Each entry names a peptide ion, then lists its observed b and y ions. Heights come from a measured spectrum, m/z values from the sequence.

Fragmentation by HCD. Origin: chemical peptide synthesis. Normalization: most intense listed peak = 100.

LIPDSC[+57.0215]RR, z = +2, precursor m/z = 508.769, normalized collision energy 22
m/z: 175.119; h: 6; assignment: y1
m/z: 227.175; h: 10; assignment: b2
m/z: 289.645; h: 37; assignment: y4++
m/z: 395.685; h: 100; assignment: y6++
m/z: 452.227; h: 2; assignment: y7++
m/z: 578.283; h: 3; assignment: y4
m/z: 790.362; h: 13; assignment: y6
m/z: 842.419; h: 4; assignment: b7

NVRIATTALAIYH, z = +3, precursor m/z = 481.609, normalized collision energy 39
m/z: 156.077; h: 100; assignment: y1
m/z: 185.614; h: 1; assignment: b3++
m/z: 214.119; h: 4; assignment: b2
m/z: 216.616; h: 1; assignment: y3++
m/z: 242.156; h: 1; assignment: b4++
m/z: 252.134; h: 1; assignment: y4++
m/z: 277.674; h: 1; assignment: b5++
m/z: 308.676; h: 1; assignment: y5++
m/z: 319.140; h: 53; assignment: y2
m/z: 328.198; h: 1; assignment: b6++
m/z: 370.220; h: 15; assignment: b3
m/z: 432.224; h: 10; assignment: y3
m/z: 483.304; h: 7; assignment: b4
m/z: 503.261; h: 19; assignment: y4
m/z: 554.341; h: 12; assignment: b5
m/z: 615.354; h: 1; assignment: y11++
m/z: 616.345; h: 7; assignment: y5
m/z: 655.389; h: 8; assignment: b6
m/z: 687.382; h: 2; assignment: y6
m/z: 756.436; h: 10; assignment: b7
m/z: 788.430; h: 1; assignment: y7
m/z: 827.473; h: 11; assignment: b8
m/z: 940.557; h: 1; assignment: b9

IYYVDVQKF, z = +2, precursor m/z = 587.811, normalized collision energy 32
m/z: 166.086; h: 20; assignment: y1
m/z: 277.155; h: 85; assignment: b2
m/z: 294.181; h: 56; assignment: y2
m/z: 422.240; h: 26; assignment: y3
m/z: 440.218; h: 15; assignment: b3
m/z: 521.308; h: 18; assignment: y4
m/z: 636.335; h: 38; assignment: y5
m/z: 654.313; h: 4; assignment: b5
m/z: 735.404; h: 38; assignment: y6
m/z: 881.440; h: 10; assignment: b7
m/z: 898.467; h: 100; assignment: y7
m/z: 1061.530; h: 35; assignment: y8